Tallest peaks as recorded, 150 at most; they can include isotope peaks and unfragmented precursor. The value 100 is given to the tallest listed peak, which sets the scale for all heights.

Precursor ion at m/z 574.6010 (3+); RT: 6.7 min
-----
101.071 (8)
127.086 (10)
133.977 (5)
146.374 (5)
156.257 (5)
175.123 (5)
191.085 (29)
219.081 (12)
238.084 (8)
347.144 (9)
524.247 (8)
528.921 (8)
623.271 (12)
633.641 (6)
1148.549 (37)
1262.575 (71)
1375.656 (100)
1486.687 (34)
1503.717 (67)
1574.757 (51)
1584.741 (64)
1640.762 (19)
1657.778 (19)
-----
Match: M[Oxidation]AQINTENTEENRR
Posterior probability: 90%
Alternatives: none close
Bonds covered: 7 of 13
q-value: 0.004
Precursor neutral mass: 1720.781 Da
Order not shown by the fragments: E7-R13
Explained peaks:
  175.123 y1+ +R
  524.247 y8++
  1148.549 y9+ +T
  1262.575 y10+ +N
  1375.656 y11+ +I
  1503.717 y12+ +Q
  1574.757 y13+ +A
  219.081 b2+ +M[Oxidation]A
  347.144 b3+ +Q
  623.271 y10-NH3++
  1486.687 y12-NH3+
  191.085 a2+
  101.071 immonium Q

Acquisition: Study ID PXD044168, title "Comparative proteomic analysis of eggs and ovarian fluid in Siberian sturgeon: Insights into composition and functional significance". Sample: Acipenser baerii. The protease here was trypsin. Mass spectrometer: Orbitrap Exploris 480.